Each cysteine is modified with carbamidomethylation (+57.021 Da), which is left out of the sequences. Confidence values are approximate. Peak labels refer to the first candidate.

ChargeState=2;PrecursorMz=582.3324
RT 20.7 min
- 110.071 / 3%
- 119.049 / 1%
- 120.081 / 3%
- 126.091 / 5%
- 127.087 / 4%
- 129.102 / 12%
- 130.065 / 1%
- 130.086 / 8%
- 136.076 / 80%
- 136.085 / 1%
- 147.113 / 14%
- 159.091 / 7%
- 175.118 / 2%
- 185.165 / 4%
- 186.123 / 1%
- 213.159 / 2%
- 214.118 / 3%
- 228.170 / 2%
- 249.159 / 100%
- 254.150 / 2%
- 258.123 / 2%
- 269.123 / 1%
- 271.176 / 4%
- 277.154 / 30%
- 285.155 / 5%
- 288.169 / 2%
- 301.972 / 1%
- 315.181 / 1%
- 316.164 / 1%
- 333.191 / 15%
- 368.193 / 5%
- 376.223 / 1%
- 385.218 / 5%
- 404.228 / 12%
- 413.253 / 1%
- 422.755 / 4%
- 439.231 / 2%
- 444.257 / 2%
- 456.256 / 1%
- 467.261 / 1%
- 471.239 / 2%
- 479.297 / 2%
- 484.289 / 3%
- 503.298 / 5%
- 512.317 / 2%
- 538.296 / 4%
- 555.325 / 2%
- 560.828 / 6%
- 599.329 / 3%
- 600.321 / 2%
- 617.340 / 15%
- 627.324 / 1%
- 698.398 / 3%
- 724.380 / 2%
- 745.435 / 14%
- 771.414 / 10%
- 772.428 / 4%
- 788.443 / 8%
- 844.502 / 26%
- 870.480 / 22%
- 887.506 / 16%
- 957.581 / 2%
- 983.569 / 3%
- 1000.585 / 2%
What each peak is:
m/z 147.11: y1 +K
m/z 333.19: y2 +W
m/z 404.23: y3 +A
m/z 503.30: y4 +V
m/z 617.34: y5 +N
m/z 788.44: y6 +K(+43.01)
m/z 887.51: y7 +V
m/z 444.26: y7^2
m/z 1000.59: y8 +I
m/z 277.15: b2 +YI
m/z 376.22: b3 +V
m/z 129.10: y1-18
m/z 130.09: y1-17
m/z 315.18: y2-18
m/z 316.16: y2-17
m/z 771.41: y6-17
m/z 870.48: y7-17
m/z 983.57: y8-17
m/z 249.16: a2
m/z 185.17: IV-28 internal
m/z 186.12: NV-28 internal
m/z 213.16: IV internal
m/z 214.12: NV internal
m/z 258.12: AW internal
m/z 271.18: VK(+43.01) internal
m/z 285.16: NVA internal
m/z 385.22: VK(+43.01)N internal
m/z 456.26: K(+43.01)NVA internal
m/z 484.29: VK(+43.01)NV internal
m/z 136.08: Imm-Y
m/z 159.09: Imm-W
Ranked matches:
  YIVK(+43.01)NVAWK	90%
Elemental formula: C56H86N14O13
Error: +0.3 ppm
Share of listed intensity explained: 77%
Bonds covered: 8 of 8
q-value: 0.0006
Protein match: Glutamine synthetase (glnA, P15106)
Location: 238-246
Taxon: Streptomyces coelicolor
Precursor neutral mass: 1162.650 Da
Residues the ladder does not order: none

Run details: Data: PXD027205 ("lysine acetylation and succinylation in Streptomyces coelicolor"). The sample under study is from Streptomyces coelicolor. Sample details: strain: M145; material: mycelium cells; medium: TSB with 50 mM glucose; time: log phase, 2 days. Proteolysis was carried out with trypsin. Setup: Q Exactive HF-X, HCD.